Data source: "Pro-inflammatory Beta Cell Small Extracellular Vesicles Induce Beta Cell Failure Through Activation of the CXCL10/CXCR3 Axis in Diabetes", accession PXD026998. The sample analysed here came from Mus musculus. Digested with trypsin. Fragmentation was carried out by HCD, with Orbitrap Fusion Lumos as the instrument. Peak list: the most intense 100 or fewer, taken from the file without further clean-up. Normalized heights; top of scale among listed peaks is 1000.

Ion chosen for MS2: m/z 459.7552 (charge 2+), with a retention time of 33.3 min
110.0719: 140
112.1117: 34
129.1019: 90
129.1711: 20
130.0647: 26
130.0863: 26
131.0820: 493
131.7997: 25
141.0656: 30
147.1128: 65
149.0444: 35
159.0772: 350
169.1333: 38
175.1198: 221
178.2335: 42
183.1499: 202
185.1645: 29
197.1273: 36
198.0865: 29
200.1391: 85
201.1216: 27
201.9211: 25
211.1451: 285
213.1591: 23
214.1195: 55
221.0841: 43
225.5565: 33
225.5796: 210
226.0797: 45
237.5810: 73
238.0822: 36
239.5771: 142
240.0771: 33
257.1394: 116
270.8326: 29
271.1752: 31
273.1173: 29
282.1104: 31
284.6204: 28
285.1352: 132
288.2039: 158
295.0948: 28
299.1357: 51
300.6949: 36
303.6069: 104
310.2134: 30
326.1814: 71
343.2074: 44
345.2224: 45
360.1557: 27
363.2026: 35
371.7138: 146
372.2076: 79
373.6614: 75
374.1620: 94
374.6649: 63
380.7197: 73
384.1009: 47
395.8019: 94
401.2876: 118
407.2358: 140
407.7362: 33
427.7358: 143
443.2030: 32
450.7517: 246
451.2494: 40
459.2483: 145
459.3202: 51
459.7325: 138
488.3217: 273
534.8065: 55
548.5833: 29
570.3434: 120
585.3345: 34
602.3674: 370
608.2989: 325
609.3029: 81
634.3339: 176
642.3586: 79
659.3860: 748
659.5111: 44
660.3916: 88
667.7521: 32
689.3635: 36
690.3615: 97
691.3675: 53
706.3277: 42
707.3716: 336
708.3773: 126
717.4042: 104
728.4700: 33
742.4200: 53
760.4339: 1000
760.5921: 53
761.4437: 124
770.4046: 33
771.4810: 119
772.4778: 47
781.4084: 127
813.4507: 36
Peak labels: y7 (760.4339), y6 (659.3860), a2 (131.0820), y5 (602.3674), b2 (159.0772), y4 (488.3217), p-H2O(2+) (450.7517), y1 (175.1198), y2 (288.2039), y7-H2O(2+) (371.7138), y8-H2O(2+) (407.2358), y7 isotope (761.4437), y3 (401.2876), y6 isotope (660.3916), y6-NH3 (642.3586), y7-NH3(2+) (372.2076), y7(2+) (380.7197), y7-H2O (742.4200), b4-H2O (299.1357), p-H2O(2+) isotope (451.2494), y5-NH3 (585.3345), y8-H2O(2+) isotope (407.7362), y2-NH3 (271.1752), b2-H2O (141.0656), internal TGNS (360.1557)
Potential peptides:
1. SATGNSILR (fairly high, 95%)
Chemical formula: C37H67N13O14
Monoisotopic mass: 917.4930 Da
Mass error: +3.0 ppm
Intensity explained: 47%